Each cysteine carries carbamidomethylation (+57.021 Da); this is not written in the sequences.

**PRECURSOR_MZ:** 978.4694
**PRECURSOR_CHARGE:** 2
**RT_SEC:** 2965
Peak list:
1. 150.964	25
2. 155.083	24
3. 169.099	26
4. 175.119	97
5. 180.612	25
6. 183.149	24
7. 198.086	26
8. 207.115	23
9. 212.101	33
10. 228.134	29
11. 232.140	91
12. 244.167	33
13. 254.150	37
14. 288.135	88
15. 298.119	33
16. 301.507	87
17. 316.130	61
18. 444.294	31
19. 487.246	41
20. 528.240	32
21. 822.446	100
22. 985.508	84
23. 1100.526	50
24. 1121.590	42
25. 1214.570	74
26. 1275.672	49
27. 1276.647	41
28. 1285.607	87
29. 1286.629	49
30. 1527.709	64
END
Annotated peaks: y1 +R (175.119), y2 +G (232.140), y4 +LV (444.294), y8 (822.446), y9 +Y (985.508), y10 +D (1100.526), y11 +N (1214.570), y12 +A (1285.607), y14 +NQ (1527.709), b2 +EW (316.130), b2-H2O (298.119), a2 (288.135), internal IN (228.134)
Ranked matches:
- EWINQANDYGGTYLVGR 0.99
Modified residues: none; Precursor error: +3.5 ppm; Bonds covered: 10 of 16; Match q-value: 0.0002; Precursor neutral mass: 1954.924 Da

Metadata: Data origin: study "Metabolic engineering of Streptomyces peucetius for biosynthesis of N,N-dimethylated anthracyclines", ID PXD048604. The material is from Streptomyces peucetius subsp. caesius. Proteins were cut into peptides with trypsin. Instrument and fragmentation method: Q Exactive HF, HCD.